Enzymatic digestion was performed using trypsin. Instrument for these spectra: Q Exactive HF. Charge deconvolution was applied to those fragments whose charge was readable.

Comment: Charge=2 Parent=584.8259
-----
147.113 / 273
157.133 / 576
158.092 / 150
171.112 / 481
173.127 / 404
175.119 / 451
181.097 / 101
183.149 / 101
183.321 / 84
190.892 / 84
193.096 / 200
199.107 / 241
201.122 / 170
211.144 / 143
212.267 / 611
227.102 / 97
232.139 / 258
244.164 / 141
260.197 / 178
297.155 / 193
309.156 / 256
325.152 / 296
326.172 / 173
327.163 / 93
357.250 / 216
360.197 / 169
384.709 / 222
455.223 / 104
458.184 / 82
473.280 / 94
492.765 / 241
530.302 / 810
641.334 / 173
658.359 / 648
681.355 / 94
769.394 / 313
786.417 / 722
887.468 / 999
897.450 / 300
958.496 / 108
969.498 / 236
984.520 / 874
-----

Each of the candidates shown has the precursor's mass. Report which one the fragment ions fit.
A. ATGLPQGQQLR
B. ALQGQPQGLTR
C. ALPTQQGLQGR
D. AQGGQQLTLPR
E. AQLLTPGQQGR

Chosen: C (ALPTQQGLQGR). Matching b and y ions: 1 for A, 3 for B, 10 for C, 1 for D and 3 for E.

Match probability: 0.99
Explained peaks: 175.12 is y1, 232.14 is y2, 360.20 is y3, 473.28 is y4, 530.30 is y5, 658.36 is y6, 786.42 is y7, 887.47 is y8, 984.52 is y9, 492.77 is y9++, 158.09 is y1-NH3, 641.33 is y6-NH3, 769.39 is y7-NH3, 157.13 is a2, 171.11 is int(GL), 181.10 is int(PT-H2O), 183.15 is int(LP-CO), 199.11 is int(PT), 211.14 is int(LP), 309.16 is int(PTQ-H2O), 327.16 is int(PTQ), 455.22 is int(PTQQ)